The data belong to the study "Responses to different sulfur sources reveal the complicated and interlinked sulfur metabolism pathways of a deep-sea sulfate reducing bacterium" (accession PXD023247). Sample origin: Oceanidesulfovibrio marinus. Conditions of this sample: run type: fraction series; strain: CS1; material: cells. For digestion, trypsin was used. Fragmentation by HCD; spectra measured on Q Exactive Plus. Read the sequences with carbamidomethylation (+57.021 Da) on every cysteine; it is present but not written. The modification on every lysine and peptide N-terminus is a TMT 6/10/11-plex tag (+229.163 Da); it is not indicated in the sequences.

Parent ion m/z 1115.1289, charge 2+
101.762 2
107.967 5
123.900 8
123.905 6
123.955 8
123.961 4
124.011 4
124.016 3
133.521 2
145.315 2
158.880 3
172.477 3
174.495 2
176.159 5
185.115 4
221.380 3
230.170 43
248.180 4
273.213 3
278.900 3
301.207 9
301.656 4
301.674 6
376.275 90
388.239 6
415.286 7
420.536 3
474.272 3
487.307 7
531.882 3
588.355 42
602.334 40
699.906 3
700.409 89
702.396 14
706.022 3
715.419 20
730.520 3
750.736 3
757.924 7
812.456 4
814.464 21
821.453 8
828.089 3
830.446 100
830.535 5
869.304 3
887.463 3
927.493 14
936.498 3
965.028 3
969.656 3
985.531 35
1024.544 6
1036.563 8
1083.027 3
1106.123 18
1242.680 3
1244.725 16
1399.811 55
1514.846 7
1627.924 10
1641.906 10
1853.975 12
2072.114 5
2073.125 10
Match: ASVDLN[Deamidated]GKPWNPDK - 0.99
Modifications: deamidation on N6
Chemical formula: C92[13C]12H164N21[15N]3O29
Share of listed intensity explained: 82%
Peaks accounted for: tag ion (230.17); a1 (273.21); b1 (301.21); y1 (376.28); b2 (388.24); int. GK (415.29); y2-NH3 (474.27); b3 (487.31); y3 (588.36); b4 (602.33); y8++ (700.41); y4 (702.40); b5 (715.42); y9++ (757.92); y10++ (814.46); b11++ (821.45); b6 (830.45); b7 (887.46); b13++ (927.49); y13++ (965.03); y6 (985.53); p-H2O++ (1106.12); b8 (1244.73); y8 (1399.81); y9 (1514.85); y10 (1627.92); b11 (1641.91); b13 (1853.98)